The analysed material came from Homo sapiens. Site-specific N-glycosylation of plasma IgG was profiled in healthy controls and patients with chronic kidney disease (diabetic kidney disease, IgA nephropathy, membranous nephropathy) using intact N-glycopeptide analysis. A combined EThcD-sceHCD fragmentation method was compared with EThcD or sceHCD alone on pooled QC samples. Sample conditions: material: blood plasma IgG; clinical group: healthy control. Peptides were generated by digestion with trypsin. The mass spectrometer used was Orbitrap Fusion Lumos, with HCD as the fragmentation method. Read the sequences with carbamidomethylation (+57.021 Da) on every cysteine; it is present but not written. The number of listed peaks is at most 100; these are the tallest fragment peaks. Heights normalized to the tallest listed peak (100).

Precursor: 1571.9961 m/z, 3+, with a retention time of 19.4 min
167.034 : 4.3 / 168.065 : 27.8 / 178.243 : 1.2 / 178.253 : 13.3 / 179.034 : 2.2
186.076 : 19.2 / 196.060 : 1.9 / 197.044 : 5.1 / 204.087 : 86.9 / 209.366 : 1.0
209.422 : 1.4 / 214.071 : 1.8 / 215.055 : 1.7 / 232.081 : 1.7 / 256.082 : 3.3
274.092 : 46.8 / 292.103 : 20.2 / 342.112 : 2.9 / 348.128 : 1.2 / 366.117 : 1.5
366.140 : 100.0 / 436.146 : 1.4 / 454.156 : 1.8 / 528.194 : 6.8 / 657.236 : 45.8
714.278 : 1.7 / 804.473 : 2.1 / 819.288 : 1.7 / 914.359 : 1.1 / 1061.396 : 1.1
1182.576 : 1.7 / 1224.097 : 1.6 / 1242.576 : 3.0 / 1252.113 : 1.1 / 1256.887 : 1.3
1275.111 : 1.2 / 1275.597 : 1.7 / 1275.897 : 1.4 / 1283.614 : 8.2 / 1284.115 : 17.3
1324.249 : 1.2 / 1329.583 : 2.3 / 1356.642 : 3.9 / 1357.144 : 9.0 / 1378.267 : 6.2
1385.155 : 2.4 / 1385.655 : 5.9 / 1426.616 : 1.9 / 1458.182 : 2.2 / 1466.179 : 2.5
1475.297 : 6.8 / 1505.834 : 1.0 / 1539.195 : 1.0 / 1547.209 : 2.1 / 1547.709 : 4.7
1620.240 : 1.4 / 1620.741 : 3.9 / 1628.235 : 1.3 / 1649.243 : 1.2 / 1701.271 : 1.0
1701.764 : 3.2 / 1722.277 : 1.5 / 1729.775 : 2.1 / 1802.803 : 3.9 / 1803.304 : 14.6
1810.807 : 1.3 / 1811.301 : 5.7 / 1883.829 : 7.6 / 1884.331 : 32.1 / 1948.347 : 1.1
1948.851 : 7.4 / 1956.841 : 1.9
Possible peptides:
- LAGKPTHVN(HexNAc4Hex5Fuc1NeuAc2)VSVVM(ox)AEVDGTCY | strong
PTMs: an N-glycan of composition HexNAc4Hex5Fuc1NeuAc2 on N9 and oxidation on M14
Chemical formula: C191H309N33O99S2
Intensity explained: 71%
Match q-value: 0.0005
Taxon: Homo sapiens
Measured neutral mass: 4712.966 Da
Order not shown by the fragments: L1-V8, N9-V13, A15-E16, V17-T20, C21-Y22
Labelled peaks: 168.065 [HexNAc-2H2O], 186.076 [HexNAc-H2O], 204.087 [HexNAc], 274.092 [NeuAc-H2O], 292.103 [NeuAc], 342.112 [y2+], 366.140 [HexHexNAc], 528.194 [Hex2HexNAc], 657.236 [HexHexNAcNeuAc], 714.278 [y6+], 804.473 [b8+], 914.359 [y8+], 1061.396 [y9+], 1283.614 [Y1++], 1284.115 [Y1++ isotope], 1356.642 [Y1+Fuc++], 1357.144 [Y1+Fuc++ isotope], 1385.155 [Y2++], 1385.655 [Y2++ isotope], 1458.182 [Y2+Fuc++], 1466.179 [Y3++], 1547.209 [Y4++], 1547.709 [Y4++ isotope], 1628.235 [Y5++]